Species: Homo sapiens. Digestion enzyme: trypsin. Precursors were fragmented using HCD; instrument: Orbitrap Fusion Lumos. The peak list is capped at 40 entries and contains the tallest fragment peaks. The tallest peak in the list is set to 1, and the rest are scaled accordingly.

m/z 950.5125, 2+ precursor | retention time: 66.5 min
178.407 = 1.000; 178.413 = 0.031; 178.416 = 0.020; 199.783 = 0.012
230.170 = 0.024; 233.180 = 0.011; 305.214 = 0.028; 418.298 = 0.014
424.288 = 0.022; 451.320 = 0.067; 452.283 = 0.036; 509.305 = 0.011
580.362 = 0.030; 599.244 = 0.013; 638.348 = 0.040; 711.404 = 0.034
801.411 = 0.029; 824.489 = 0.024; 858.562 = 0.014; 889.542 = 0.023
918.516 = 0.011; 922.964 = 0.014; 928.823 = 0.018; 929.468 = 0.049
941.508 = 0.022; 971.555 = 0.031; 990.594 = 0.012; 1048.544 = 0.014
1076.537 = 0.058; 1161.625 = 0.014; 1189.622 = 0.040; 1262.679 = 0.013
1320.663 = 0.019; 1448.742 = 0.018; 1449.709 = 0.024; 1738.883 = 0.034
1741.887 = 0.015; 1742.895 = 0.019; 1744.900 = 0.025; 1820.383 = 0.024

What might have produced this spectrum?
(+304.21)-FGEYQFLMEK(+304.21)
Assignment confidence: confident, 99%

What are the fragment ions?
y1 451.320
b6 1076.537
b5 929.468
b7 1189.622
b3 638.348
b1 452.283
y3 711.404
y5 971.555
y2 580.362
b4 801.411
whole tag 305.214
b9 1449.709
y4 824.489
parent-H2O^2 941.508
a1 424.288
b8 1320.663
y9 1448.742
a6 1048.544
a7 1161.625
y7 1262.679
b2 509.305

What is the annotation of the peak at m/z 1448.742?
m/z: 1448.742 | Ion: y9 | Description: the last 9 residues (GEYQFLMEK), charge 1+

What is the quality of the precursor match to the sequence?
Calc. m/z 950.5122, error +0.4 ppm.